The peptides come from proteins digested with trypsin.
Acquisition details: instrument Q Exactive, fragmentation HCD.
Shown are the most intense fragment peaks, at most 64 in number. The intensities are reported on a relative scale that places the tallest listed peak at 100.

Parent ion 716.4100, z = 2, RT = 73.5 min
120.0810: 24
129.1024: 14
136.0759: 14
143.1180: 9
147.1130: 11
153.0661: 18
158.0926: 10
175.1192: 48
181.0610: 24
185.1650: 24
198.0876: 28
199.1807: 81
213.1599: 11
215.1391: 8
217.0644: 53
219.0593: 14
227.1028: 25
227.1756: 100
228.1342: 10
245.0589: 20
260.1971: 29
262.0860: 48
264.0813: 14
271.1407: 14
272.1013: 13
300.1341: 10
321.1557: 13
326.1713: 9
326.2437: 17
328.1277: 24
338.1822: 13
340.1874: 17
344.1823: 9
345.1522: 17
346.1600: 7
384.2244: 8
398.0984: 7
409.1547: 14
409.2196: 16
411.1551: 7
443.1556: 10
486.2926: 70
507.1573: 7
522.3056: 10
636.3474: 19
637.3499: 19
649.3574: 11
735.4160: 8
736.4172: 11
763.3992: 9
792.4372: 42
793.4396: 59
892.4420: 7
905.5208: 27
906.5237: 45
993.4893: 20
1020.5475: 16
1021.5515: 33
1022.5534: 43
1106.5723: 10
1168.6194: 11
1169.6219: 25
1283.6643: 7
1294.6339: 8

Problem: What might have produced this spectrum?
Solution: LLVITENYPELK 99%

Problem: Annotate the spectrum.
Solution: y1-18 (129.1024) | imm Y (136.0759) | y1 (147.1130) | a2 (199.1807) | b2 (227.1756) | y2 (260.1971) | ITE-18 internal (326.1713) | b3 (326.2437) | PEL internal (340.1874) | ITE internal (344.1823) | y4 (486.2926) | y5 (649.3574) | y6 (763.3992) | y7 (892.4420) | y8 (993.4893) | y9 (1106.5723)
Likely interfering peptide: M[Oxidation]NFDLGVNLAYR/2 at m/z 714.85, with y1 (175.1192) | b2 (262.0860) | y2 (338.1822) | b3 (409.1547) | y3 (409.2196) | y4 (522.3056) | y5 (636.3474) | y6 (735.4160) | y7 (792.4372) | y8 (905.5208) | y9 (1020.5475)